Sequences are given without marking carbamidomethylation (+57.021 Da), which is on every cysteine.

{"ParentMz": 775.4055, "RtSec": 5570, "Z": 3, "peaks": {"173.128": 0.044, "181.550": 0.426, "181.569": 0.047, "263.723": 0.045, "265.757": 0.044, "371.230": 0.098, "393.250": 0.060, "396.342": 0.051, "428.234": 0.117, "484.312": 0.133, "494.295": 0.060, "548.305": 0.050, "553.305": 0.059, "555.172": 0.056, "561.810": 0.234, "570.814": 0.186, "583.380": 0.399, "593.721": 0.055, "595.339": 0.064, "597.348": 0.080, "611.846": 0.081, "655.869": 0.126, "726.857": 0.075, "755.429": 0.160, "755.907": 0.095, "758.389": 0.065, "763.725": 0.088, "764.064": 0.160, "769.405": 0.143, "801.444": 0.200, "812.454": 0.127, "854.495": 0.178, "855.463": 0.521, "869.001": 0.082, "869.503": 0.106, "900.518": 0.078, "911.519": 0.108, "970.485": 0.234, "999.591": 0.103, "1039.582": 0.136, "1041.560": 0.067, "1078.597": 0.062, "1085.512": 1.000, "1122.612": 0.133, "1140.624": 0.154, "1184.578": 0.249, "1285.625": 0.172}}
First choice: KEILVGDVGQTVDDPYTTFVK (confident, 99%)
PTMs: none
Calculated mass: 2323.1947 Da
Error: -0.0 ppm
Matched intensity: 66%
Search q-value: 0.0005
Specificity: one end was not made by the enzyme
Order not shown by the fragments: K1-I3, G6-D7, P15-Y16, F19-K21
Peaks accounted for:
y3+	393.250
y4+	494.295
y5+	595.339
y7+	855.463
y7++	428.234
y8+	970.485
y9+	1085.512
y10+	1184.578
y11+	1285.625
b3+	371.230
b4+	484.312
b5+	583.380
b7+	755.429
b8+	854.495
b9+	911.519
b10+	1039.582
b11+	1140.624
b11++	570.814
b11-H2O+	1122.612
b11-H2O++	561.810
b14-NH3++	726.857
parent-H2O+++	769.405

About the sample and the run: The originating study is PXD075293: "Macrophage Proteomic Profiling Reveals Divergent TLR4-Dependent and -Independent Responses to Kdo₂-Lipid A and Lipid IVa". Organism of origin: Mus musculus. Experimental condition: strain: immortalized bone-marrow-derived macrophages (iBMDM); material: cells; genotype: AOAH knockout; treatment: Pam3CSK4 priming then transfected Kdo2-lipid A (double stimulation); time: 6 h priming then 24 h transfection. Proteolysis was carried out with trypsin. MS2 spectra: HCD, acquired on LTQ Orbitrap Elite.